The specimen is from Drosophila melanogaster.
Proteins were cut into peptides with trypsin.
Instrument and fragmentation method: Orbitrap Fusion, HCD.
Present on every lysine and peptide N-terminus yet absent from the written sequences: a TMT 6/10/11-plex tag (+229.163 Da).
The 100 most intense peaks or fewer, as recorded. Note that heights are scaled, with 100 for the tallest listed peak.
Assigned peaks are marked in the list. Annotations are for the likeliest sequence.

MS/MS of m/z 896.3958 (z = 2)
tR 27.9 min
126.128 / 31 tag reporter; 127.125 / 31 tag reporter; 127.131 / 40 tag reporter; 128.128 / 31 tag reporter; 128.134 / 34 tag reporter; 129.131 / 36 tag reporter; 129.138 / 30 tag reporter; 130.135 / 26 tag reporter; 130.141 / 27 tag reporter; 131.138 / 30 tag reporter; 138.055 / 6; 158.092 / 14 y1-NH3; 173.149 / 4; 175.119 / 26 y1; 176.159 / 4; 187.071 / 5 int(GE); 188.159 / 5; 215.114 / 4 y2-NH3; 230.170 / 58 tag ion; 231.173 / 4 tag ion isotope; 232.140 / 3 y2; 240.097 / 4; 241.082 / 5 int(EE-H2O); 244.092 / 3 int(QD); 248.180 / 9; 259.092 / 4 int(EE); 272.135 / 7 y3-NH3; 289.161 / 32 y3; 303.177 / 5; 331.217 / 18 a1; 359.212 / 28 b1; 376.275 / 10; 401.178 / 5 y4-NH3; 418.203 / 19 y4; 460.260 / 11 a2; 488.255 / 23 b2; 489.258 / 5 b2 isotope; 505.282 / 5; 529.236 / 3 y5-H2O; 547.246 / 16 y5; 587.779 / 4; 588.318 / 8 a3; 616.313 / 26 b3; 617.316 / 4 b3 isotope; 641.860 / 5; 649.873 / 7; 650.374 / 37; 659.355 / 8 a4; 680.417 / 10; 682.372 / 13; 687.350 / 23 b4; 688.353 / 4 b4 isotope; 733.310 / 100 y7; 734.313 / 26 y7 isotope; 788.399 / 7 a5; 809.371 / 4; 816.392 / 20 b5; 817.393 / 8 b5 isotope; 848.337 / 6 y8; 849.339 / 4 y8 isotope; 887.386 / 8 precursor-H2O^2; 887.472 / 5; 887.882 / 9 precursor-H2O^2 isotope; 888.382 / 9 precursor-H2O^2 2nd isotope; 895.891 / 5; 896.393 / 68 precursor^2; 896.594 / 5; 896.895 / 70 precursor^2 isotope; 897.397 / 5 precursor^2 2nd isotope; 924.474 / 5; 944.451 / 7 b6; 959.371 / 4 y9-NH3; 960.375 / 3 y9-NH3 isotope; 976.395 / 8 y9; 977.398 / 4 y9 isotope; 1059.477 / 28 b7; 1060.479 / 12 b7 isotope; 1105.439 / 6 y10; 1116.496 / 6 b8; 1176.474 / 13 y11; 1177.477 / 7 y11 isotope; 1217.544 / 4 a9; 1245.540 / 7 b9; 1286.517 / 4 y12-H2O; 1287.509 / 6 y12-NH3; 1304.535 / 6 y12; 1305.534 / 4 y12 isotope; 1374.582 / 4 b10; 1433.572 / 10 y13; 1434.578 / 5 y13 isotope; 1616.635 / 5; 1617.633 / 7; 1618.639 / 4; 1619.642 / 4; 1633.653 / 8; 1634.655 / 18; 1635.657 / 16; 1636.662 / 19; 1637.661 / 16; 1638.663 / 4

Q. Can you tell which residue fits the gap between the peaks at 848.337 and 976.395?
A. A gap of 128.058 fits glutamine (Q), residue mass 128.059.

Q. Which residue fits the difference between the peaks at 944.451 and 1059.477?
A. The spacing of 115.026 matches aspartate (D), whose residue mass is 115.027.

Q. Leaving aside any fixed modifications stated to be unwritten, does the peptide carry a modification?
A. Modifications to report: none.

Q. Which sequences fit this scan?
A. EEQAEQDGEEEGGR
Confidence: 99%

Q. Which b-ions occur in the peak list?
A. b1, b2, b3, b4, b5, b6, b7, b8, b9 and b10.

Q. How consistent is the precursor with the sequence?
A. Taking 896.3952 as the calculated m/z, the error equals +0.7 ppm.

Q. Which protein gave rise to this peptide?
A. Myosin heavy chain, muscle (Mhc, P05661), residues 369 to 382; it is shared, with other genes numbering 2.